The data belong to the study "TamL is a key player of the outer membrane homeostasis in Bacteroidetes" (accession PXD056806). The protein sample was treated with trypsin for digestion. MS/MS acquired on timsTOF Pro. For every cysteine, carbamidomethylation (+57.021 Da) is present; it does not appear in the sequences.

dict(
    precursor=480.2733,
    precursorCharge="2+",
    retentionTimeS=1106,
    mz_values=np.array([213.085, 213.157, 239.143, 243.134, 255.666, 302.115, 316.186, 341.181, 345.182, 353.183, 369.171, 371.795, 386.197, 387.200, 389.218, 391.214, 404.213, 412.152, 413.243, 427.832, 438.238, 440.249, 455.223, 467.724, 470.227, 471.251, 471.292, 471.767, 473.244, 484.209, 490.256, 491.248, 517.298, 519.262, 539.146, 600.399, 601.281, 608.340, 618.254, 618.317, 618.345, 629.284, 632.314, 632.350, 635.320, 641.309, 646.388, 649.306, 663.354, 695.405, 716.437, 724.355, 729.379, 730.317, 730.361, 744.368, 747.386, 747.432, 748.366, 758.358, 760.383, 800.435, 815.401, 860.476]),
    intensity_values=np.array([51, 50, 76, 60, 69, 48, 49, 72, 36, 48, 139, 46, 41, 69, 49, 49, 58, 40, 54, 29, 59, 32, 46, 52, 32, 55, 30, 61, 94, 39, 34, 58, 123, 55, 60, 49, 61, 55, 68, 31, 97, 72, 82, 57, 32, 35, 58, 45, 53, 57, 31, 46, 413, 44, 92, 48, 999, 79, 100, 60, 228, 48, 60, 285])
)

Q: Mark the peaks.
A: {"b2": 213.157, "int IE": 243.134, "y3": 404.213, "y4": 517.298, "y5": 618.345, "y6-18": 729.379, "y6-17": 730.361, "y6": 747.386, "y7": 860.476}

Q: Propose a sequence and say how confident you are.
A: VIETIEQK [0.99]